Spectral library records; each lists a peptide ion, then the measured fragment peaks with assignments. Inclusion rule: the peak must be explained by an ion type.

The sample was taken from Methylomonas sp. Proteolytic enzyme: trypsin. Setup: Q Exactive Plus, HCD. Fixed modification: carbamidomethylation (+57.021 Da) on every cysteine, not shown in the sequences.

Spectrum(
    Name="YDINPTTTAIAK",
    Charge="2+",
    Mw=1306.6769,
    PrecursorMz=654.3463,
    data=[
    (129.103,42,"y1-H2O"),
    (130.087,21,"y1-NH3"),
    (136.076,100,"immonium Y"),
    (147.113,33,"y1"),
    (200.140,13,"y2-H2O"),
    (201.124,23,"y2-NH3"),
    (218.150,29,"y2"),
    (251.103,35,"a2"),
    (279.098,70,"b2"),
    (331.234,10,"y3"),
    (343.160,6,"int DIN"),
    (392.186,8,"b3"),
    (401.738,19,"y8^2"),
    (472.241,24,"int PTTTA"),
    (503.319,6,"y5"),
    (585.326,12,"int PTTTAI"),
    (604.370,14,"y6"),
    (705.417,13,"y7"),
    (802.467,80,"y8"),
    (916.512,21,"y9")
]
)
How sure: very strong